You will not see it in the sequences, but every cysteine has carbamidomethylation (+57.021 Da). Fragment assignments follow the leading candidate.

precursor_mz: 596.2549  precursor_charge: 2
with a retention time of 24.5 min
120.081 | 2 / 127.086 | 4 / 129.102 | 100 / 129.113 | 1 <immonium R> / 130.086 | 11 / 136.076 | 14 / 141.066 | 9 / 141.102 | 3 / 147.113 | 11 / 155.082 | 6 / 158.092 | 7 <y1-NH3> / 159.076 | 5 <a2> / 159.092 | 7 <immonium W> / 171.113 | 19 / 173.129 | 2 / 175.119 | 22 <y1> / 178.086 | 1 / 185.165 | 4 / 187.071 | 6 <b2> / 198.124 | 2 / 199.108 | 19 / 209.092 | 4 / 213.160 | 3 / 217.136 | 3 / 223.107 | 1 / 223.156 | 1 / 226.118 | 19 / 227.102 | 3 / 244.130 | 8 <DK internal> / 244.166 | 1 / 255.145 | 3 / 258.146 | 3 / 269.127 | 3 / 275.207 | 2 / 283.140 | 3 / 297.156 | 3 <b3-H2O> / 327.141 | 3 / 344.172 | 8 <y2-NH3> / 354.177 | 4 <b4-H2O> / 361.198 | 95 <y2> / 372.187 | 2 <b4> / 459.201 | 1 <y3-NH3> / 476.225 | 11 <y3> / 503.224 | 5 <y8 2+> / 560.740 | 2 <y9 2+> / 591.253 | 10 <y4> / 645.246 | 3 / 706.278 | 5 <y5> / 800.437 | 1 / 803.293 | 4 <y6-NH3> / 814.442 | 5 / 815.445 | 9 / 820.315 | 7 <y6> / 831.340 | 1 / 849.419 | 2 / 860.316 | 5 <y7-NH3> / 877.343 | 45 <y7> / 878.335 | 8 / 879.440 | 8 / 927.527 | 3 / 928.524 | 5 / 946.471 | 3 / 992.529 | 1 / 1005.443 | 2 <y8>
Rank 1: ADKGNDDDWR
Chance of being right: 0.99
Mods: none | Molecular formula: C48H70N16O20 | Calculated mass: 1190.4952 Da | Share of listed intensity explained: 46% | Backbone bonds with an ion: 9 of 9 | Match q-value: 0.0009 | Protein match: Glycine--tRNA ligase (glyQS, Q73RR5) | Residues: 331-340 | Taxon: Treponema denticola

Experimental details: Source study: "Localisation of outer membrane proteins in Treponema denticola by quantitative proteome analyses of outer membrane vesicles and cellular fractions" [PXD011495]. Taxon: Treponema denticola ATCC 35405. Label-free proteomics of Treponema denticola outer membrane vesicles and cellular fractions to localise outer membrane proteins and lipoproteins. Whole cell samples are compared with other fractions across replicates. The sample: strain: ATCC 35405. The digestion used trypsin. Instrument: Q Exactive; fragmentation: HCD.